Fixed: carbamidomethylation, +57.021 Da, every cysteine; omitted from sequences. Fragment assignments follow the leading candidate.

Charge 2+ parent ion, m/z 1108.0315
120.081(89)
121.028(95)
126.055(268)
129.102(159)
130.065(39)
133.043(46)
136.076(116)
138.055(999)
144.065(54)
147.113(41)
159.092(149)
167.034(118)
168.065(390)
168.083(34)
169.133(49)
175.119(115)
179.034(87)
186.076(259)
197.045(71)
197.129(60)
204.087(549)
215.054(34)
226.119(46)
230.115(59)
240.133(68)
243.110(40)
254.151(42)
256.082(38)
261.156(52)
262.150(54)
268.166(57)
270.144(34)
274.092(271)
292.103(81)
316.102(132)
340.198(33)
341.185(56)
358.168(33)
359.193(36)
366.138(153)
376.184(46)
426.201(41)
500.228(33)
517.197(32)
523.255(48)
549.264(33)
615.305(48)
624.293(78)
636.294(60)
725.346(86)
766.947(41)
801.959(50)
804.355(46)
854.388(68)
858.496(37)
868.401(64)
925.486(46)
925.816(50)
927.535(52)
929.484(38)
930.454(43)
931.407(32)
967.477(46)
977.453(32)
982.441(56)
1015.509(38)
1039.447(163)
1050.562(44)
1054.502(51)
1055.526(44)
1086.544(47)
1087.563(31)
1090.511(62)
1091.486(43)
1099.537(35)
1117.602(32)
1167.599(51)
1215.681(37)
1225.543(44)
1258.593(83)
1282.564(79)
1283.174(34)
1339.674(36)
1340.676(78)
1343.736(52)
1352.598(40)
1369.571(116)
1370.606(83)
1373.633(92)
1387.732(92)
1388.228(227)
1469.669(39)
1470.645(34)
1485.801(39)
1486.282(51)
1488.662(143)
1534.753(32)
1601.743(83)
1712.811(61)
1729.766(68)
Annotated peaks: 147.113 -> y1 +K; 261.156 -> y2 +N; 376.184 -> y3 +D; 523.255 -> y4 +F; 624.293 -> y5 +T; 725.346 -> y6 +T; 854.388 -> y7 +E; 967.477 -> y8 +L; 1054.502 -> y9 +S; 1258.593 -> y11 +GF; 359.193 -> b4; 615.305 -> b6 +QQ; 129.102 -> y1-H2O; 358.168 -> y3-H2O; 1469.669 -> y13-H2O; 1470.645 -> y13-NH3; 240.133 -> b3-H2O; 341.185 -> b4-H2O; 120.081 -> immonium F
Ranked matches:
#1 ASVTQQLDNGFSLETTFDNK, 90%
Modified residues: none | Formula: C95H147N25O36 | Calculated mass: 2214.0441 Da | Matched intensity: 13% | Bonds covered: 12 of 19 | Source protein: Vitellogenin domain-containing protein (apobb.1, A0A8C4GX89) | Location: 1842-1861 | Species: Dicentrarchus labrax | Precursor neutral mass: 2214.048 Da | Order not fixed by the main ion series: A1-T4, L7-N9, G10-F11

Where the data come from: Derived from Dicentrarchus labrax. Recorded for this sample: material: blood serum. The proteins had been digested by trypsin. For these measurements the instrument was Orbitrap Exploris 480.